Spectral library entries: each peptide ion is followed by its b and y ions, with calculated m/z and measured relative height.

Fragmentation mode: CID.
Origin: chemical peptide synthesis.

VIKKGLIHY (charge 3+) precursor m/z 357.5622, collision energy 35
[
[171.131, 3] "b3++"
[182.081, 23] "y1"
[213.160, 13] "b2"
[235.178, 4] "b4++"
[273.158, 2] "y4++"
[301.668, 2] "y5++"
[319.140, 5] "y2"
[320.231, 2] "b6++"
[341.255, 2] "b3"
[365.716, 2] "y6++"
[429.763, 94] "y7++"
[432.224, 12] "y3"
[445.303, 100] "b8++"
[469.350, 3] "b4"
[486.305, 85] "y8++"
[545.308, 1] "y4"
[602.330, 8] "y5"
[730.425, 10] "y6"
]

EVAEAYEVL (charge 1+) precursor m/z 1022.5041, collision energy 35
[
[500.235, 3] "b5"
[663.298, 15] "b6"
[723.356, 3] "y6"
[792.341, 37] "b7"
[794.393, 2] "y7"
[891.409, 100] "b8"
]

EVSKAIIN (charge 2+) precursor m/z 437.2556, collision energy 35
[
[133.061, 75] "y1"
[229.118, 22] "b2"
[246.145, 100] "y2"
[323.200, 9] "y6++"
[359.229, 16] "y3"
[371.229, 16] "b7++"
[372.734, 6] "y7++"
[430.266, 31] "y4"
[558.361, 9] "y5"
[628.366, 6] "b6"
[645.393, 44] "y6"
[741.451, 16] "b7"
]

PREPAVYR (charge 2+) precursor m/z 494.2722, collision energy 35
[
[175.119, 43] "y1"
[240.632, 3] "b4++"
[254.161, 36] "b2"
[254.648, 5] "y4++"
[276.150, 2] "b5++"
[303.174, 5] "y5++"
[325.685, 10] "b6++"
[338.182, 13] "y2"
[367.695, 1] "y6++"
[383.204, 30] "b3"
[407.216, 9] "b7++"
[437.251, 31] "y3"
[445.746, 17] "y7++"
[480.257, 7] "b4"
[508.288, 4] "y4"
[551.294, 11] "b5"
[605.341, 100] "y5"
[650.362, 50] "b6"
[734.383, 51] "y6"
[813.425, 46] "b7"
]

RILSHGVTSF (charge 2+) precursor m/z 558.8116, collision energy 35
[
[166.086, 4] "y1"
[253.118, 15] "y2"
[270.192, 3] "b2"
[304.187, 12] "b5++"
[332.698, 52] "b6++"
[354.166, 17] "y3"
[382.232, 69] "b7++"
[383.277, 15] "b3"
[424.219, 100] "y8++"
[432.756, 71] "b8++"
[453.234, 6] "y4"
[470.309, 13] "b4"
[476.272, 56] "b9++"
[510.256, 8] "y5"
[607.367, 43] "b5"
[647.315, 9] "y6"
[664.389, 15] "b6"
[734.347, 9] "y7"
[763.457, 85] "b7"
[847.431, 4] "y8"
[864.505, 12] "b8"
[951.537, 4] "b9"
[960.515, 1] "y9"
]

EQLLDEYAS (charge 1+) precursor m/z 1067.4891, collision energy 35
[
[484.277, 2] "b4"
[584.220, 2] "y5"
[599.304, 6] "b5"
[697.304, 3] "y6"
[728.346, 18] "b6"
[810.388, 7] "y7"
[891.409, 68] "b7"
[938.447, 2] "y8"
[962.447, 100] "b8"
]

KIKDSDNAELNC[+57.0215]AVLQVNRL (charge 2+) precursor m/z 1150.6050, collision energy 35
[
[370.281, 5] "b3"
[402.246, 11] "y3"
[485.308, 12] "b4"
[501.314, 19] "y4"
[572.340, 2] "b5"
[614.812, 3] "b11++"
[629.373, 42] "y5"
[687.367, 43] "b6"
[742.457, 76] "y6"
[801.410, 9] "b7"
[841.525, 33] "y7"
[872.447, 17] "b8"
[900.451, 2] "b16++"
[912.562, 29] "y8"
[949.986, 2] "b17++"
[1001.490, 36] "b9"
[1030.016, 75] "y18++"
[1072.593, 41] "y9"
[1085.058, 55] "b19++"
[1086.557, 32] "y19++"
[1114.574, 32] "b10"
[1186.636, 66] "y10"
[1228.617, 18] "b11"
[1299.720, 78] "y11"
[1388.647, 10] "b12"
[1428.763, 50] "y12"
[1459.685, 14] "b13"
[1499.800, 32] "y13"
[1558.753, 43] "b14"
[1613.843, 100] "y14"
[1671.837, 28] "b15"
[1728.870, 13] "y15"
[1799.896, 21] "b16"
[1815.902, 62] "y16"
[1898.964, 13] "b17"
[1930.929, 29] "y17"
]